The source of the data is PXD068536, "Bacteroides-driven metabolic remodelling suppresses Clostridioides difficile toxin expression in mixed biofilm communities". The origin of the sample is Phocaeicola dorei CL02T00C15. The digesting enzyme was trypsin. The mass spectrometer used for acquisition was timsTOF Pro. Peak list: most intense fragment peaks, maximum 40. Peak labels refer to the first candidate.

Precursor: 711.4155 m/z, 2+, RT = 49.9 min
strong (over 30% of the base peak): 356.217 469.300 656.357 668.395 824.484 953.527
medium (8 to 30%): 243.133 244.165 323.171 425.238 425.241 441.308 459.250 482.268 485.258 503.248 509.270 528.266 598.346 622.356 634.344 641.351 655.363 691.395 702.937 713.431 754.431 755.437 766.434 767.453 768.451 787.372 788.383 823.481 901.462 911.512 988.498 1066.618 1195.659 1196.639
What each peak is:
ion	m/z
y2	244.17
y6	668.40
y8	824.48
y9	953.53
y10	1066.62
y11	1195.66
b3	356.22
b4	469.30
b5	598.35
b6	655.36
b7	754.43
a4	441.31
IE internal	243.13
PVLD internal	425.24
IELE internal	485.26
Proposed peptide: IIELEGVPVLDPK
Confidence: 0.99
Theoretical neutral mass: 1420.8177 Da
Bonds covered: 7 of 12
Order not shown by the fragments: P8-D11, P12-K13